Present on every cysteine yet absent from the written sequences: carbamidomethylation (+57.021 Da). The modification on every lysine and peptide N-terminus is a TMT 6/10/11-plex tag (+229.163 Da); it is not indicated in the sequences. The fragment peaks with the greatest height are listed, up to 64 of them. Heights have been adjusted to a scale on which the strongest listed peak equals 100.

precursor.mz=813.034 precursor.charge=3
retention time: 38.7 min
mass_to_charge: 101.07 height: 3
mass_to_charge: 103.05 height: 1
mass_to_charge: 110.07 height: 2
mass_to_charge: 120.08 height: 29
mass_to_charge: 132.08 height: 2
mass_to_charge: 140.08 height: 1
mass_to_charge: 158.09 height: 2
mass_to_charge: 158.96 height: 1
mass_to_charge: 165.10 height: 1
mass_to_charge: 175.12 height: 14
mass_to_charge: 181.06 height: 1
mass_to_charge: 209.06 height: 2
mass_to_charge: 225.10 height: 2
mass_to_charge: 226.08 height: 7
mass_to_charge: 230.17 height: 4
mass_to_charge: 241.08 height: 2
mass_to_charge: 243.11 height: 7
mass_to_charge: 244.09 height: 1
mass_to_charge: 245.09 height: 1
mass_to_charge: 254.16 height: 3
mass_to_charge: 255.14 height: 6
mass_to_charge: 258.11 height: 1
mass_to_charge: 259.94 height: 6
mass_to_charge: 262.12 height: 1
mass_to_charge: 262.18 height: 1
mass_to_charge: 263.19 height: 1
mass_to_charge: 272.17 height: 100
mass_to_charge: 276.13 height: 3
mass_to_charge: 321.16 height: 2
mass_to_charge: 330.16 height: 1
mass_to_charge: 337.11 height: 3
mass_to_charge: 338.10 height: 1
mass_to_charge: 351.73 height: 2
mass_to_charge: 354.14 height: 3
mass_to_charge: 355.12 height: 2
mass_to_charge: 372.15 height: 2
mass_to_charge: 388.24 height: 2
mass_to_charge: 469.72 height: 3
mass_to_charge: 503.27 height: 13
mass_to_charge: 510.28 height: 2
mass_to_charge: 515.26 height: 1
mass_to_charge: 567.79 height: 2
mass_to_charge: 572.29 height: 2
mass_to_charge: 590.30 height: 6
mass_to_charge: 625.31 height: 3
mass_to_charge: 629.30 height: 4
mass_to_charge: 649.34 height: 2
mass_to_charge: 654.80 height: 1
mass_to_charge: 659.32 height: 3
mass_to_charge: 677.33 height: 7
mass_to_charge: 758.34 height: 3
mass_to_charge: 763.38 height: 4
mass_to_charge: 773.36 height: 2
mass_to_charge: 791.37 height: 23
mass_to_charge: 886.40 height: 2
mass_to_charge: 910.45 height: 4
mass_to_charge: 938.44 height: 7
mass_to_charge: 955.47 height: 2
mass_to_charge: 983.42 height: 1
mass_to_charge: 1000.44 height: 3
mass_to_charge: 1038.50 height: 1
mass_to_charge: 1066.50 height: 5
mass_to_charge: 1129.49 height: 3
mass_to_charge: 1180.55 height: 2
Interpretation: GTDSSNFQNQENQENQDPR (90%)
Molecular formula: C94[13C]4H150N31[15N]O41
Calculated mass: 2436.0741 Da
Matched intensity: 85%
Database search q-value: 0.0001
Organism: Mus musculus
Stretches of unproven order: G1-T2, Q16-D17
Assigned peaks:
272.17 → y2
120.08 → imm(F)
791.37 → b6
175.12 → y1
503.27 → b3
938.44 → b7
226.08 → internal EN-H2O
677.33 → b5
243.11 → internal QN
590.30 → b4
255.14 → y2-NH3
1066.50 → b8
910.45 → a7
763.38 → a6
230.17 → intact tag
629.30 → y5
758.34 → y6
1000.44 → y8
101.07 → imm(Q)
354.14 → internal NQE-H2O
659.32 → b5-H2O
1129.49 → y9
254.16 → y2-H2O
276.13 → internal FQ
773.36 → b6-H2O
1180.55 → b9
372.15 → internal NQE
649.34 → a5
388.24 → b2
158.09 → y1-NH3
572.29 → b4-H2O
886.40 → y7
244.09 → internal EN
258.11 → internal QE
262.12 → internal NF
983.42 → y8-NH3
1038.50 → a8
515.26 → y4

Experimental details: Sample source (organism): Mus musculus. The digestion used trypsin. These are HCD spectra acquired on Q Exactive Plus.